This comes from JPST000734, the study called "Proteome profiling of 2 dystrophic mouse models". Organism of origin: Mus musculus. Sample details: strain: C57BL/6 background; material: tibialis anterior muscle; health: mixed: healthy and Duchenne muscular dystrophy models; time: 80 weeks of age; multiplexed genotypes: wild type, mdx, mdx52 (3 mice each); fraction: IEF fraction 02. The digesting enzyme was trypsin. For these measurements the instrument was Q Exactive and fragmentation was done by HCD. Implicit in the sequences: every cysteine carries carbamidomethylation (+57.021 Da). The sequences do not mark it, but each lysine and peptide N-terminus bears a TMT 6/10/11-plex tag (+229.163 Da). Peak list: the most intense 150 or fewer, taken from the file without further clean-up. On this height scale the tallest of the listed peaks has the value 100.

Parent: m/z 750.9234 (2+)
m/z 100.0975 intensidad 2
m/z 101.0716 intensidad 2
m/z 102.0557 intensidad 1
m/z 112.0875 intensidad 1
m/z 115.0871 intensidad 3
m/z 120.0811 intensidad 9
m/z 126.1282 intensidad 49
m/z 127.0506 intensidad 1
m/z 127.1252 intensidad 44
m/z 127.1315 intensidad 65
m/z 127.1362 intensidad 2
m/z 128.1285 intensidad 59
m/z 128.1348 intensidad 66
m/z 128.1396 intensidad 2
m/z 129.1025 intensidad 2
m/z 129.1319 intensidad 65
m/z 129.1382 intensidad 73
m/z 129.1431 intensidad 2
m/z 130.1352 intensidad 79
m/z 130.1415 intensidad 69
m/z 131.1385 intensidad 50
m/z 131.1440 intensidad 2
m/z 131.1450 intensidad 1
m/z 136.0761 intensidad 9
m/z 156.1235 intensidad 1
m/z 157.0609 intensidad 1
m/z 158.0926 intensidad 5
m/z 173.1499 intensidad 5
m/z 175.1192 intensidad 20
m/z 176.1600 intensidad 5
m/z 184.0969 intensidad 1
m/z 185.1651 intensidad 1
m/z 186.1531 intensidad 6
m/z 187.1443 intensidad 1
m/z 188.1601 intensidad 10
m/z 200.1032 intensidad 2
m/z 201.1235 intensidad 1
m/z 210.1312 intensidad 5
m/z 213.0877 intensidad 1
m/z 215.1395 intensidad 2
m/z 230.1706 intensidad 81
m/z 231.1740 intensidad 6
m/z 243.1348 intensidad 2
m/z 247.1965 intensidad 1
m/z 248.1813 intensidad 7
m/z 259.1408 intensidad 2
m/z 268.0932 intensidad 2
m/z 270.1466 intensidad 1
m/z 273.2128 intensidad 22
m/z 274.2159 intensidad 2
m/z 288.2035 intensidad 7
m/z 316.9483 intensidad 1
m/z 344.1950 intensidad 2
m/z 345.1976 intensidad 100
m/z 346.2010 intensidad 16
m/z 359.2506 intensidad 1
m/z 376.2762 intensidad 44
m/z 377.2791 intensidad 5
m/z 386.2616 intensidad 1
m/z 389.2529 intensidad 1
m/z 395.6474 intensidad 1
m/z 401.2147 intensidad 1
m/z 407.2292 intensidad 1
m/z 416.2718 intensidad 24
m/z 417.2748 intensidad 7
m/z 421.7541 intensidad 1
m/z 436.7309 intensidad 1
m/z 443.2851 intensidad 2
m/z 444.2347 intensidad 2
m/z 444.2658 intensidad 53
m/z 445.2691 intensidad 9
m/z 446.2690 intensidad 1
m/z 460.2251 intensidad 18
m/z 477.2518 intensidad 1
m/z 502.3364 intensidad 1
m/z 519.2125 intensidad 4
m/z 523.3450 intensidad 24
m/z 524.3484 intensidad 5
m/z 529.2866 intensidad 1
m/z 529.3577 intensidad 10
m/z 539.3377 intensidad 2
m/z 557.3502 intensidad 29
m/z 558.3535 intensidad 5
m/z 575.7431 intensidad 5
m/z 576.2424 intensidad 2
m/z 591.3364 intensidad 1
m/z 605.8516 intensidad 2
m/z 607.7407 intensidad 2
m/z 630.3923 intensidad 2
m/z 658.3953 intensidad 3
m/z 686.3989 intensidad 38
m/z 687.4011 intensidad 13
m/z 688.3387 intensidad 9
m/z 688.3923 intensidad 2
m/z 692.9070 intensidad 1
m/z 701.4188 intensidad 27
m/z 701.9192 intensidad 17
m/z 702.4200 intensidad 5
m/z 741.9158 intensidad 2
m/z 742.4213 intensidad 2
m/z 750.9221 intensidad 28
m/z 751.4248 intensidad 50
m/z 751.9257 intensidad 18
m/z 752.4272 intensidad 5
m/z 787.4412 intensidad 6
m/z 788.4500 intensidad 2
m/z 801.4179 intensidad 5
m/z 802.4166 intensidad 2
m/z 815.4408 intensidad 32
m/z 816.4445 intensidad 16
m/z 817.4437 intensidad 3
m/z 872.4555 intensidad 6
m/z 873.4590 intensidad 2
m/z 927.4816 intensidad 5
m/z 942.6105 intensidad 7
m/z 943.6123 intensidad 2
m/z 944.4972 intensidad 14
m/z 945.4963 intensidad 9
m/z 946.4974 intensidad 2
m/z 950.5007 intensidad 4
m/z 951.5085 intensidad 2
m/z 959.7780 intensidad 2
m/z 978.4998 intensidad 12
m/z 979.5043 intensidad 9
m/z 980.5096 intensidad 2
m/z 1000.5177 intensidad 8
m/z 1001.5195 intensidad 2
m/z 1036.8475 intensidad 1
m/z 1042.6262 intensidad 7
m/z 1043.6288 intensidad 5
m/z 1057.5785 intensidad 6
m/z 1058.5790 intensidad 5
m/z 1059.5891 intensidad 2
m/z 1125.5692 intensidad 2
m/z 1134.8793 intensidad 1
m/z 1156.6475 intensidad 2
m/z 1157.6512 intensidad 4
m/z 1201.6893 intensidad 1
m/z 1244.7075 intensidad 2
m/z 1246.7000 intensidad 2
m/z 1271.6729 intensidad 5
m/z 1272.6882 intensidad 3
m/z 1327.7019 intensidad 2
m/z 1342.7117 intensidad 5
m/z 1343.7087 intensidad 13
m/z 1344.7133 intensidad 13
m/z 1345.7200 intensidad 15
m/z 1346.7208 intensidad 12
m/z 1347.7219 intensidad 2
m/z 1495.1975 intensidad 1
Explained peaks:
y1 +K: 376.2762
y2 +F: 523.3450
y5 +EEY: 944.4972
y6 +I: 1057.5785
y7 +V: 1156.6475
b1 +D: 345.1976
b2 +V: 444.2658
b3 +I: 557.3502
b4 +E: 686.3989
b5 +E: 815.4408
b6 +Y: 978.4998
b7 +F: 1125.5692
y1-NH3: 359.2506
b3-H2O: 539.3377
a2: 416.2718
a3: 529.3577
a4: 658.3953
a5: 787.4412
a6: 950.5007
precursor-H2O^2+: 741.9158
precursor^2+: 750.9221
int IE-CO: 215.1395
int IE: 243.1348
E immonium: 102.0557
F immonium: 120.0811
Y immonium: 136.0761
whole tag: 230.1706
reporter: 126.1282
reporter: 127.1252
reporter: 127.1315
reporter: 127.1362
reporter: 128.1285
reporter: 128.1348
reporter: 128.1396
reporter: 129.1319
reporter: 129.1382
reporter: 129.1431
reporter: 130.1352
reporter: 130.1415
reporter: 131.1385
reporter: 131.1440
reporter: 131.1450
whole tag 13C: 231.1740
b1 13C: 346.2010
y1 13C: 377.2791
a2 13C: 417.2748
b2 13C: 445.2691
b2 13C2: 446.2690
y2 13C: 524.3484
b3 13C: 558.3535
b4 13C: 687.4011
precursor-H2O^2+ 13C: 742.4213
precursor^2+ 13C: 751.4248
precursor^2+ 13C2: 751.9257
precursor^2+ 13C3: 752.4272
a5 13C: 788.4500
b5 13C: 816.4445
b5 13C2: 817.4437
y5 13C: 945.4963
y5 13C2: 946.4974
a6 13C: 951.5085
b6 13C: 979.5043
b6 13C2: 980.5096
y6 13C: 1058.5790
y6 13C2: 1059.5891
Sequence: DVIEEYFK [0.99]
PTMs: only the fixed ones
Formula: C65[13C]8H111N11[15N]2O20
Precursor mass error: +3.0 ppm
Explained intensity: 78%
Bond coverage: 7 of 7
From protein: Small ribosomal subunit protein eS12 (Rps12, P63323)
Position in protein: 122-129